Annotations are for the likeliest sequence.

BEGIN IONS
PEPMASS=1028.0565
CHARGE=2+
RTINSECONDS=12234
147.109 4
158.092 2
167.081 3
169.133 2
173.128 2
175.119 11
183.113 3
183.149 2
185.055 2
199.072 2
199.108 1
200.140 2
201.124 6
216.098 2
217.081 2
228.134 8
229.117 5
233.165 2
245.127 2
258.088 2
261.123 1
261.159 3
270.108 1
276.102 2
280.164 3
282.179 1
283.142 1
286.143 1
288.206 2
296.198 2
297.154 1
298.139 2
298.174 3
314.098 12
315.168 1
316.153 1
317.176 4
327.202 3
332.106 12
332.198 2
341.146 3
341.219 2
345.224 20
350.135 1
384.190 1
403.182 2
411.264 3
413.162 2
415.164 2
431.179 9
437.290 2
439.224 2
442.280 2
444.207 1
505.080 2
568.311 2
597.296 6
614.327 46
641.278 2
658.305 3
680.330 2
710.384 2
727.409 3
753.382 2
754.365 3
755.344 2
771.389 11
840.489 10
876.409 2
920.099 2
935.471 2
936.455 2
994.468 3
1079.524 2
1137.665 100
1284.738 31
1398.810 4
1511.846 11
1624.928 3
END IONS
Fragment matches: [(175.12, "y1"), (345.22, "y3"), (614.33, "y6"), (727.41, "y7"), (840.49, "y8"), (1137.67, "y11"), (1284.74, "y12"), (1511.85, "y14"), (1624.93, "y15"), (332.11, "b3"), (431.18, "b4"), (658.31, "b6"), (771.39, "b7"), (158.09, "y1-NH3"), (597.30, "y6-NH3"), (710.38, "y7-NH3"), (185.06, "b2-H2O"), (314.10, "b3-H2O"), (413.16, "b4-H2O"), (641.28, "b6-NH3"), (753.38, "b7-H2O"), (754.37, "b7-NH3"), (403.18, "a4"), (173.13, "internal-SI-CO"), (183.11, "internal-SI-H2O"), (199.07, "internal-SE-H2O"), (200.14, "internal-LN-CO"), (201.12, "internal-SI"), (217.08, "internal-SE"), (228.13, "internal-LN"), (229.12, "internal-EV"), (233.17, "internal-LF-CO"), (245.13, "internal-FP"), (261.16, "internal-LF"), (270.11, "internal-PGD"), (280.16, "internal-PSI-H2O"), (298.17, "internal-PSI"), (327.20, "internal-VLN"), (341.15, "internal-PGDA"), (341.22, "internal-LNL")]
Best hit: DSEVLNLFPSILIPGDAVR - 0.99
Modifications: none
Elemental formula: C93H151N23O29
Calculated monoisotopic mass: 2054.1048 Da
Mass error: -3.1 ppm
Backbone bonds with an ion: 11 of 18
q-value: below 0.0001
Protein match: Rna-binding protein 12 (Sh3/ww domain anchor protein in the nucleus) (Swan), putative (G4LZ44)
Residues: 659-677
Species: Schistosoma mansoni
Order not fixed by the main ion series: D1-E3, P9-I11, P14-D16, A17-V18

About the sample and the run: The analysed material came from Schistosoma mansoni. Sample conditions: material: male head; time: adult, 45 days after mouse infection; sex: male. Digestion was done with trypsin.